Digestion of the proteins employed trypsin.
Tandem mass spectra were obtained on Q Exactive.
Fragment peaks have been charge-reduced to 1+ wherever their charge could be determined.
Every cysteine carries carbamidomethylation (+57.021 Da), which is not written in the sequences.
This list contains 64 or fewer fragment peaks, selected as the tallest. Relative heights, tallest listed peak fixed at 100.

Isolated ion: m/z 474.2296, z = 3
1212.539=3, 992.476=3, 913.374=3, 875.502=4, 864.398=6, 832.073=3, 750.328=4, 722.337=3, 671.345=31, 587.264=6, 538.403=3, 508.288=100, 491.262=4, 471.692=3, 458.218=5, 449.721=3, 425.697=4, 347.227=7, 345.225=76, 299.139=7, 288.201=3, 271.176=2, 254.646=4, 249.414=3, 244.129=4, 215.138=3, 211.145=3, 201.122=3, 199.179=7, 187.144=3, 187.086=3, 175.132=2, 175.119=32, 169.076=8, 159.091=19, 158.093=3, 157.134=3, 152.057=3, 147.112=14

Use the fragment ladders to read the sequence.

Neutral precursor mass: 1419.667 Da, from m/z 474.2296 at charge 3+.

y ions, from the C-terminus, starting at water plus a proton (19.018):
y1 175.119: +156.101 = R
y2 288.201: +113.082 = L/I
y3 345.225: +57.024 = G
y4 508.288: +163.063 = Y
y5 671.345: +163.057 = Y
Spacing between the final y ion and MH+: 749.33 = a stretch of undetermined residues

Starting from a proton (1.007), the b series reads from the N-terminus:
b2 244.129: +243.122 = a gap, perhaps D + K, or R + S
b4 458.218: +214.089 = a gap, perhaps D + V
b5 587.264: +129.046 = E
b6 750.328: +163.064 = Y

These steps get as far as [243.122][214.089]EYYYGLR, leaving the gaps open. Any L could be I.

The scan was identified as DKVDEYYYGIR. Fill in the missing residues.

Gap 243.122 -> DK (243.122)
Gap 214.089 -> VD (214.095)
Total: 1419.667 Da calculated, 1419.667 Da from the precursor.

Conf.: 99%
Peak labels:
m/z 158.093: y1-NH3
m/z 175.119: y1
m/z 244.129: b2
m/z 254.646: y4++
m/z 271.176: y2-NH3
m/z 288.201: y2
m/z 345.225: y3
m/z 458.218: b4
m/z 491.262: y4-NH3
m/z 508.288: y4
m/z 587.264: b5
m/z 671.345: y5
m/z 722.337: a6
m/z 750.328: b6